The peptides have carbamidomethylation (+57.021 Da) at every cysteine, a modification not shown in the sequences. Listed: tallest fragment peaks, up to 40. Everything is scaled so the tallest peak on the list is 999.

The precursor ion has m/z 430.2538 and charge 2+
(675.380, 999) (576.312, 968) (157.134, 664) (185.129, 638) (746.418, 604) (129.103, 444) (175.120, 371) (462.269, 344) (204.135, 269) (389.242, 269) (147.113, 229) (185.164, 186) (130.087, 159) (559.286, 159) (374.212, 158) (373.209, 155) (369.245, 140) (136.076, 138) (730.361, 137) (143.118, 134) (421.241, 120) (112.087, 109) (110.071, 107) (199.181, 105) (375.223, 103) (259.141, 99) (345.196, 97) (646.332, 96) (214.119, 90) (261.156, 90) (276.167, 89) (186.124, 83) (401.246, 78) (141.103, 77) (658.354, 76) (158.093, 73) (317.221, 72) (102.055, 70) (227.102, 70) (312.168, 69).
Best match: LAVNSVTR
Confidence: 0.99
Mods: none
Elemental formula: C36H66N12O12
Share of listed intensity explained: 60%
Protein match: Translin (Q2F5K2)
Residues: 157-164
Protein's organism: Bombyx mori
Measured neutral mass: 858.493 Da
Fragment matches: {"y6": 675.380, "y5": 576.312, "a2": 157.134, "b2": 185.129, "y7": 746.418, "y1": 175.120, "y4": 462.269, "y5-NH3": 559.286, "imm(R-NH3)": 112.087, "y2-NH3": 259.141, "VN internal": 214.119, "y2": 276.167, "VN-CO internal": 186.124, "y6-NH3": 658.354, "y1-NH3": 158.093}

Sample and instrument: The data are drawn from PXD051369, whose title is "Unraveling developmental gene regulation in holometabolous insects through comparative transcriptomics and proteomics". The sample originates from Bombyx mori. Recorded for this sample: material: whole animal; time: pupa, day 3 post-pupation; stage: pupa. Proteolysis was carried out with trypsin. The instrument was Orbitrap Exploris 480, and the fragmentation method was HCD.